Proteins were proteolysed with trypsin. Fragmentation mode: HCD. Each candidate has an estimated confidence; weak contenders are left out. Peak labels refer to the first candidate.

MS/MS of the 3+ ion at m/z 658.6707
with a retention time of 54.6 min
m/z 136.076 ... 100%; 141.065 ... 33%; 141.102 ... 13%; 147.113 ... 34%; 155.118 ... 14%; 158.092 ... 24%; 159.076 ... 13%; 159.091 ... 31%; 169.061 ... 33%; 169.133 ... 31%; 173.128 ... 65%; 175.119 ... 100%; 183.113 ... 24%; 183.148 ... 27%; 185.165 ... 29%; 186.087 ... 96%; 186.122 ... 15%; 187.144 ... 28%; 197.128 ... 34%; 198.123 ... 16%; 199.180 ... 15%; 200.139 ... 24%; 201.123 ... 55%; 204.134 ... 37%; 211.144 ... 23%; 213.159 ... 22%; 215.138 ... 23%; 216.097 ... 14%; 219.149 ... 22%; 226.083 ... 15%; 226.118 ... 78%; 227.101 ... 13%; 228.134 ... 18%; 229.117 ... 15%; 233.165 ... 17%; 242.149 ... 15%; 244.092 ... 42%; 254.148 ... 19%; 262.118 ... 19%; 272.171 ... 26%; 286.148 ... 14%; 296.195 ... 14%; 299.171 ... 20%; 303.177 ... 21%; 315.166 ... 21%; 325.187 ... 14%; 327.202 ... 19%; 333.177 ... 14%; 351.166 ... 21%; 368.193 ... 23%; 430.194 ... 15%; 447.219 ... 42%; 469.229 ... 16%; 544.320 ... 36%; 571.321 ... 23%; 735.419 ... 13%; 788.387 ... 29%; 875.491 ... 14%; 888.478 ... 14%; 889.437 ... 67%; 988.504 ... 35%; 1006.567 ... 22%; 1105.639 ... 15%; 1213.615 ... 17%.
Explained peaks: 175.119 = y1 | 303.177 = y2 | 544.320 = y4 | 788.387 = y6 | 889.437 = y7 | 988.504 = y8 | 1213.615 = y10 | 186.087 = b2 | 299.171 = b3 | 286.148 = y2-NH3 | 169.061 = b2-NH3 | 368.193 = b4-H2O | 158.092 = a2 | 315.166 = internal NLS | 325.187 = internal PQV
First choice: ANLSIFDPQVTEDQIQR
How sure: 0.99
Elemental formula: C85H136N24O30
Monoisotopic mass: 1972.9854 Da
Backbone bonds with an ion: 9 of 16
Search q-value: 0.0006
Precursor neutral mass: 1972.990 Da